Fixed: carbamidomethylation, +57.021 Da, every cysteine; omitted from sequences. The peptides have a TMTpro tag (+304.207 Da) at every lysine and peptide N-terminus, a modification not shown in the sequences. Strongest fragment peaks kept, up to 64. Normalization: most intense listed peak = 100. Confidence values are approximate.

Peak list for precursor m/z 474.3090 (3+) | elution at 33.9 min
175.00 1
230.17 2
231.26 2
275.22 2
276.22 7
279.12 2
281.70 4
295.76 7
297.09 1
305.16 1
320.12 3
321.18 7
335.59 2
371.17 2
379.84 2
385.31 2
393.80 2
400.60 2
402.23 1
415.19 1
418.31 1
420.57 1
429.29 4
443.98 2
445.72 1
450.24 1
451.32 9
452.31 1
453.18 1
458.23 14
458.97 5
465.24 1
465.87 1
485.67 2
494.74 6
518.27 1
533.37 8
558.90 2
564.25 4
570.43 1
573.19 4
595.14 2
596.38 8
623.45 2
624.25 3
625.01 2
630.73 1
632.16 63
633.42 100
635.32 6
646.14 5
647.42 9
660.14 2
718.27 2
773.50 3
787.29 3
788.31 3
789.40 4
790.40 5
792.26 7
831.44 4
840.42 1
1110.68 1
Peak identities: {"y1": 451.32, "y2": 564.25, "y3": 635.32, "y5": 831.44, "b2(2+)": 295.76, "b5(2+)": 429.29, "b6(2+)": 485.67, "b2-NH3": 573.19, "y1+i": 452.31}
Top hit: REPVAIK - high
Modifications: only the fixed ones
Molecular formula: C52[13C]14H115N13[15N]4O16
Monoisotopic mass: 1419.9059 Da
Matched intensity: 11%
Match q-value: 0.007
Source protein: Titin (TTN, Q8WZ42)
Organism: Homo sapiens

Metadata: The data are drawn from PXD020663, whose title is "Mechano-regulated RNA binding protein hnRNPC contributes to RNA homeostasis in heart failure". Sample organism: Homo sapiens. The proteins had been digested by trypsin. MS2 spectra: CID, acquired on Orbitrap Fusion Lumos. Fragment masses are of low resolution, good to about 0.5 m/z.